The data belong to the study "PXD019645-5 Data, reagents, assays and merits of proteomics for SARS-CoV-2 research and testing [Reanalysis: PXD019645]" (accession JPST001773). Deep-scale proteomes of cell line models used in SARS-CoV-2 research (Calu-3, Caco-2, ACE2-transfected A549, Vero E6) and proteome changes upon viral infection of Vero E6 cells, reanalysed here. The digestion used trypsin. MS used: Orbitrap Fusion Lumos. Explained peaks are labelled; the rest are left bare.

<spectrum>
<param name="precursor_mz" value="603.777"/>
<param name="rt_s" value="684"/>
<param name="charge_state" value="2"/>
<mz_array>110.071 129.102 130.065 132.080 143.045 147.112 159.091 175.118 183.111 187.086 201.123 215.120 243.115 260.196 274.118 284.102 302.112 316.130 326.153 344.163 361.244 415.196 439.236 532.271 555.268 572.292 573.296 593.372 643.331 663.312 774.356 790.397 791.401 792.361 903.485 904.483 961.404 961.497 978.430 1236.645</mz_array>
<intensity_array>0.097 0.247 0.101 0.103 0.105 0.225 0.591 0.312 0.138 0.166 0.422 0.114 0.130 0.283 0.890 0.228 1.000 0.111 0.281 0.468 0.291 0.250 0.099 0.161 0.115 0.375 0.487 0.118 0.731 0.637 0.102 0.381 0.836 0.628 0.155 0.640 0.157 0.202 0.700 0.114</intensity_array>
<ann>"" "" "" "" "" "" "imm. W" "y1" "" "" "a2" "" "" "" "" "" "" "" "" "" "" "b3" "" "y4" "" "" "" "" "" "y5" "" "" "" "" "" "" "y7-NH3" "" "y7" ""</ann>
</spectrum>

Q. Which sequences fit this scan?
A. EVWEMELDR (confident, 99%)

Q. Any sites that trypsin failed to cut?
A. The peptide contains none.

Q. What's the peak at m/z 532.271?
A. That peak, m/z 532.271, is y4: the last 4 residues (ELDR), charge 1+.